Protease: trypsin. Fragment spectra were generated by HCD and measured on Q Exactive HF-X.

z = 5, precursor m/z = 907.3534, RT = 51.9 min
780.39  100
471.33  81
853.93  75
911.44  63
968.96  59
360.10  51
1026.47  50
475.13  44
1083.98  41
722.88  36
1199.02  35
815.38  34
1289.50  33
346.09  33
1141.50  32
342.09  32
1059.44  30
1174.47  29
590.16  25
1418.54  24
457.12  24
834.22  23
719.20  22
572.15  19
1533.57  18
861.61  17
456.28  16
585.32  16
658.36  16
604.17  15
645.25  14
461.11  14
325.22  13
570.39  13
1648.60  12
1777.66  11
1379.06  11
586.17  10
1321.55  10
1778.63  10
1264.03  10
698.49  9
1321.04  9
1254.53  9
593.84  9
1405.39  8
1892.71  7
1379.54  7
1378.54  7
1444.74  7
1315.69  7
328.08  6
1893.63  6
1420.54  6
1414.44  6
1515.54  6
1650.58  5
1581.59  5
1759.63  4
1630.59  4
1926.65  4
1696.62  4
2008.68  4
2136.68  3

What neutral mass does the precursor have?
With 1.00728 as the proton mass, (m/z − 1.00728) × 5 = 4531.731 Da.

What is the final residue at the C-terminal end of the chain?
K, that is, lysine.

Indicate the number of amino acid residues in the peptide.
38 residues long.

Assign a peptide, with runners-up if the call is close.
VKLDEDDEDDDEDDEDDEDDDDDDFDEEETEEKVPVKK (confidence 99%)

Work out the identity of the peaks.
325.22 -> internal-KVP; 342.09 -> internal-DED-H2O; 346.09 -> internal-DDD; 360.10 -> internal-DED; 456.28 -> b4; 461.11 -> internal-DDDD; 471.33 -> y4; 475.13 -> internal-DEDD; 570.39 -> y5; 585.32 -> b5; 593.84 -> y10 2+; 645.25 -> b11 2+; 658.36 -> y11 2+; 698.49 -> y6; 722.88 -> y12 2+; 780.39 -> y13 2+; 815.38 -> b7; 853.93 -> y14 2+; 911.44 -> y15 2+; 968.96 -> y16 2+; 1026.47 -> y17 2+; 1059.44 -> b9; 1083.98 -> y18 2+; 1141.50 -> y19 2+; 1174.47 -> b10; 1199.02 -> y20 2+; 1254.53 -> y21-H2O 2+; 1289.50 -> b11; 1321.04 -> y22 2+; 1378.54 -> y23 2+; 1418.54 -> b12; 1444.74 -> y12; 1515.54 -> b13-H2O; 1533.57 -> b13; 1630.59 -> b14-H2O; 1648.60 -> b14; 1759.63 -> b15-H2O; 1777.66 -> b15

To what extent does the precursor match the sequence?
Against the calculated m/z of 907.3538, the error is -0.4 ppm.

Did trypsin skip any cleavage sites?
missed=3; after K2, K33 and K37.

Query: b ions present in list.
b4, b5, b7, b9, b10, b11, b12, b13, b14 and b15.